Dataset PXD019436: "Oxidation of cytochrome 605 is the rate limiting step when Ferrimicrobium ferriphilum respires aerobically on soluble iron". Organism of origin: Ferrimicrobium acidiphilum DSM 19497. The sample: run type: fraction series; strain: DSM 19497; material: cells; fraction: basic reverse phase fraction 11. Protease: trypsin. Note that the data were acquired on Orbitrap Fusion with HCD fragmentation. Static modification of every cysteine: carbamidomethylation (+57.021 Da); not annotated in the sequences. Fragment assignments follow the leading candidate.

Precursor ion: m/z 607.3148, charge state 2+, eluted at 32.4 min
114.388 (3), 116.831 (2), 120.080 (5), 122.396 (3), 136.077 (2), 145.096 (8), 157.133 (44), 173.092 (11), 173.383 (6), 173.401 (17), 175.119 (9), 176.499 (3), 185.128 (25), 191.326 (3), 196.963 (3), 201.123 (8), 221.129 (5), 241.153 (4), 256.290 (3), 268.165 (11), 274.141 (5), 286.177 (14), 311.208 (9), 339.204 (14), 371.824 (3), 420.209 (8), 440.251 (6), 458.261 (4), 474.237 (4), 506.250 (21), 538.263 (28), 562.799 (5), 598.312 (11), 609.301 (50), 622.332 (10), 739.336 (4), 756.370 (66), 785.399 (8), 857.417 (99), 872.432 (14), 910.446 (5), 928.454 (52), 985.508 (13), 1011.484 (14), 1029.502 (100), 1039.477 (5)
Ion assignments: 175.119: y1+ +R, 538.263: y4+ +SFE, 609.301: y5+ +A, 756.370: y6+ +F, 857.417: y7+ +T, 928.454: y8+ +A, 1029.502: y9+ +T, 185.128: b2+ +AL, 286.177: b3+ +T, 458.261: b5+ +AT, 739.336: y6-NH3+, 420.209: y7-H2O++, 910.446: y8-H2O+, 1011.484: y9-H2O+, 506.250: y9-H2O++, 268.165: b3-H2O+, 339.204: b4-H2O+, 440.251: b5-H2O+, 157.133: a2+, 598.312: precursor-H2O++, 145.096: internal TA-CO, 173.092: internal TA, 274.141: internal TAT, 120.080: Imm-F
Sequences that fit:
* ALTATFASFER	99%
PTMs: none | Chemical formula: C55H84N14O17 | Calculated mass: 1212.6139 Da | Mass error: +1.0 ppm | Intensity explained: 82% | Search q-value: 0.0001 | Residues whose order the peaks leave open: A1-L2, S8-E10